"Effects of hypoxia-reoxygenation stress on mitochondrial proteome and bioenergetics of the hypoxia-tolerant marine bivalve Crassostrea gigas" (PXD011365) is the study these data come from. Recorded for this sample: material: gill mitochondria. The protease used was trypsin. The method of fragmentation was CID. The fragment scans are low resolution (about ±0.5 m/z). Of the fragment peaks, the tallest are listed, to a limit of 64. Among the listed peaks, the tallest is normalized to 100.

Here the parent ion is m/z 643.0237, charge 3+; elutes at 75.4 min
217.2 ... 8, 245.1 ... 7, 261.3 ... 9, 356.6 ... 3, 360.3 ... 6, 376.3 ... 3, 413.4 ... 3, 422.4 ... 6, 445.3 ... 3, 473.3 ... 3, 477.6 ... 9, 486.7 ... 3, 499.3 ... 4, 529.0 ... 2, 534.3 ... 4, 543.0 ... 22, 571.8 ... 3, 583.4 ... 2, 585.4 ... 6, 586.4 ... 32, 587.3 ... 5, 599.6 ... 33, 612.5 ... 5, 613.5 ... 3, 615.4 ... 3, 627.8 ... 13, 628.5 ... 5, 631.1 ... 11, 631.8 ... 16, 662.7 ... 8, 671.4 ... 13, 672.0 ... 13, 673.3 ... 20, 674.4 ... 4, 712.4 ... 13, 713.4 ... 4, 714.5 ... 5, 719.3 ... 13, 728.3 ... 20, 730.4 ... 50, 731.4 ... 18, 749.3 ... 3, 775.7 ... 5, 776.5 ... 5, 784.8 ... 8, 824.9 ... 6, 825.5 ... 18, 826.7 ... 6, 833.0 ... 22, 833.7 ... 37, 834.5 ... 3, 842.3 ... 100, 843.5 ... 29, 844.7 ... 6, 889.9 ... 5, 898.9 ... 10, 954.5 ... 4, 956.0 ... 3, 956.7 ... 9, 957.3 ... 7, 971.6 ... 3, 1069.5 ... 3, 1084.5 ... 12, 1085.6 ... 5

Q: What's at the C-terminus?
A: That is lysine (K).

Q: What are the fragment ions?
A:
- 261.3: y2
- 376.3: y3
- 673.3: y6
- 730.4: y7
- 971.6: y9
- 728.3: y13^2
- 842.3: y15^2
- 898.9: y16^2
- 360.3: b3
- 473.3: b4
- 714.5: b6
- 956.7: b8
- 599.6: b10^2
- 627.8: b11^2
- 776.5: b14^2
- 712.4: y7-18
- 833.0: y15-18^2
- 217.2: a2
- 445.3: a4
- 543.0: y10^2 or b9^2
- 586.4: y5 or b5
- 671.4: y12^2 or b12^2
- 843.5: y8 or b7
- 674.4: y6 iso1
- 731.4: y7 iso1

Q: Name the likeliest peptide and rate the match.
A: MLDILKEIQLGSPLDNK
Confidence in the match: almost certain, 99%
Other possibilities: none found